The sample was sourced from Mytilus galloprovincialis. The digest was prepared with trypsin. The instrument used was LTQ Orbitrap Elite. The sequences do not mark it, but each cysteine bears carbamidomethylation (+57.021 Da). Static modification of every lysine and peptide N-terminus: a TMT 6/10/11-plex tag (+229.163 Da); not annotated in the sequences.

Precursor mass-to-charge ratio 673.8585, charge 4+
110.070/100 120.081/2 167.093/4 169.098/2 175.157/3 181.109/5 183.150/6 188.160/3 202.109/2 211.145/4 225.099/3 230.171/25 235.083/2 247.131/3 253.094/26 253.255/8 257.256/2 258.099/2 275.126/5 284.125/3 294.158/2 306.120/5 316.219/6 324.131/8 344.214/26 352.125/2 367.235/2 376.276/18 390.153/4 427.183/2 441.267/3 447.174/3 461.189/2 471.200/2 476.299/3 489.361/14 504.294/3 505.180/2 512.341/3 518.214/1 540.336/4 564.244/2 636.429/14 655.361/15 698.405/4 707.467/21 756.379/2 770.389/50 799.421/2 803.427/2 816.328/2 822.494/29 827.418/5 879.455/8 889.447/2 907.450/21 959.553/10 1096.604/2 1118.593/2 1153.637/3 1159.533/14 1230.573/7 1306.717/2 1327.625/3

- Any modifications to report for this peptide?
  No modifications to list.

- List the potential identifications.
    NPVDDHHDAPIVGHHDAFLK (prob. 0.99)

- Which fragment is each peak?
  {"110.070": "H immonium", "770.389": "b(5)", "822.494": "y(5)", "253.094": "internal DH", "344.214": "b(1)", "230.171": "whole tag", "707.467": "y(4)", "907.450": "b(6)", "376.276": "y(1)", "655.361": "b(4)", "489.361": "y(2)", "636.429": "y(3)", "1159.533": "b(8)", "959.553": "y(6)", "324.131": "internal HDA", "879.455": "a(6)", "1230.573": "b(9)", "316.219": "a(1)", "183.150": "internal PI-28", "275.126": "internal HH", "390.153": "internal DHH", "211.145": "internal PI", "540.336": "b(3)", "441.267": "b(2)", "247.131": "internal HH-28", "284.125": "internal DAP", "1327.625": "b(10)", "225.099": "internal DH-28", "447.174": "internal GHHD", "1153.637": "y(8)", "504.294": "internal PIVGH", "512.341": "a(3)", "471.200": "internal HDAF", "294.158": "internal VGH", "461.189": "internal HHDA", "505.180": "internal DDHH", "1096.604": "y(7)", "120.081": "F immonium", "427.183": "internal PVDD", "367.235": "internal PIVG", "169.098": "internal AP", "564.244": "internal PVDDH"}

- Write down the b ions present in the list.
  b1, b2, b3, b4, b5, b6, b8, b9 and b10.

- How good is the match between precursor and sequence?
  The theoretical m/z is 673.8554, which gives an error of +4.7 ppm.

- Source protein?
  Putative C1q domain containing protein MgC1q6 (MgC1q6, F0V443), residues 24 to 43; the same sequence is also encoded elsewhere (other genes: 2).